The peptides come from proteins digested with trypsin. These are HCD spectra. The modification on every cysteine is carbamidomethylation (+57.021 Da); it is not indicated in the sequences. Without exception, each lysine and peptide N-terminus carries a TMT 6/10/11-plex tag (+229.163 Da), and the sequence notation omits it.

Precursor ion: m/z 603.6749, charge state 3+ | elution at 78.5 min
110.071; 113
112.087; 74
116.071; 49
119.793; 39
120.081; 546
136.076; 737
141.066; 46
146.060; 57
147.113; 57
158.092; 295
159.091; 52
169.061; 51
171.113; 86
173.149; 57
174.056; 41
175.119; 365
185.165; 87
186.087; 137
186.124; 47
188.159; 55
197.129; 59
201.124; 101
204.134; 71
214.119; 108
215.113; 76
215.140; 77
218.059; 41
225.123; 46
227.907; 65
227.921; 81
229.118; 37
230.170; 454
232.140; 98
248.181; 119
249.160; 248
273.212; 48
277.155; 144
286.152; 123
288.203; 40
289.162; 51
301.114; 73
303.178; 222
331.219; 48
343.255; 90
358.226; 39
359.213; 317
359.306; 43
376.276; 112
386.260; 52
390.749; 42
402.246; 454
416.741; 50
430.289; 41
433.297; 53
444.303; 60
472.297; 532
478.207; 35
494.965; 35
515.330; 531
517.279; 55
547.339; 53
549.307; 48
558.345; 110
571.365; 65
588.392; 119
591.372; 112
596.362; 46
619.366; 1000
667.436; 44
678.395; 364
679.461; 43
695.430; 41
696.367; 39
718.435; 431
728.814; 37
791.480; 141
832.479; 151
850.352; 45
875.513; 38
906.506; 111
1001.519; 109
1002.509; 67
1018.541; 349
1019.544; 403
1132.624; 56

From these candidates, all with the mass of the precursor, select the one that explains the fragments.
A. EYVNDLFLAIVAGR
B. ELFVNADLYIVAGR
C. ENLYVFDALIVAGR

B, namely ELFVNADLYIVAGR.

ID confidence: confident
Assigned peaks: 112.087 (R-NH3 immonium), 120.081 (F immonium), 136.076 (Y immonium), 158.092 (y1-NH3), 171.113 (int VA), 175.119 (y1), 186.087 (int NA), 186.124 (int VN-CO), 201.124 (int DL-CO), 214.119 (int VN), 215.113 (y2-NH3), 229.118 (int DL), 230.170 (whole tag), 232.140 (y2), 249.160 (int LY-CO), 277.155 (int LY), 286.152 (y3-NH3), 301.114 (int NAD), 303.178 (y3), 331.219 (a1), 359.213 (b1), 402.246 (y4), 444.303 (a2), 472.297 (b2), 515.330 (y5), 591.372 (a3), 619.366 (b3), 678.395 (y6), 718.435 (b4), 791.480 (y7), 832.479 (b5), 906.506 (y8), 1001.519 (b7-NH3), 1018.541 (b7), 1019.544 (b7 isotope)